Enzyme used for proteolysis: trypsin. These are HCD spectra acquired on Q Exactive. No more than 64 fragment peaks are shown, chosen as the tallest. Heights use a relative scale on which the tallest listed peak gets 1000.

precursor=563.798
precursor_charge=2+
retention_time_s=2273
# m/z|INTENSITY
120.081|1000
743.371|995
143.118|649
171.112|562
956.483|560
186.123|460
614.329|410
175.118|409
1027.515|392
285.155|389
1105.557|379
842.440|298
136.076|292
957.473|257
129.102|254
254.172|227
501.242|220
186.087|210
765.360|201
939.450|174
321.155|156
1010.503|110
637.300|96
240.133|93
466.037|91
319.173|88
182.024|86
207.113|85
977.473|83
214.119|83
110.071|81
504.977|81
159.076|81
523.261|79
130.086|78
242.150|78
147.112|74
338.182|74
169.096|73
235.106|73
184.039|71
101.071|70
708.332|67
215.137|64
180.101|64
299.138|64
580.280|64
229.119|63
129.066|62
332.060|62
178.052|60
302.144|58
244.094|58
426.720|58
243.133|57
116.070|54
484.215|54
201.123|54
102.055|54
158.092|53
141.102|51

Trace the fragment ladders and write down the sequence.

Precursor at m/z 563.798 and 2+, hence neutral mass 1125.581 Da.

We read the y series from the C-terminus, starting from water plus a proton (19.018):
y1 175.118: +156.100 = R
y2 338.182: +163.064 = Y
y3 501.242: +163.060 = Y
y4 614.329: +113.087 = L/I
y5 743.371: +129.042 = E
y6 842.440: +99.069 = V
y7 956.483: +114.043 = N
y8 1027.515: +71.032 = A
From the last y ion to the intact peptide (MH+): 99.07 = V

b ions, from the N-terminus, starting at a proton (1.007):
b2 171.112: +170.105 = a gap that may be A + V, or G + L/I (this step gives no order)
b3 285.155: +114.043 = N

For the matched peptide, VANVELYYR, the calculated mass is 1125.582 Da. The mass differences alone cannot distinguish L from I.

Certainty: very strong, 99%
Assigned peaks: 743.371 y(5); 143.118 a(2); 171.112 b(2); 956.483 y(7); 186.123 internal NV-CO; 614.329 y(4); 175.118 y(1); 1027.515 y(8); 285.155 b(3); 842.440 y(6); 136.076 imm Y; 501.242 y(3); 186.087 internal AN; 939.450 y(7)-NH3; 321.155 y(2)-NH3; 214.119 internal NV; 338.182 y(2); 215.137 internal EL-CO; 229.119 internal VE; 243.133 internal EL; 484.215 y(3)-NH3; 201.123 internal VE-CO; 102.055 imm E; 158.092 y(1)-NH3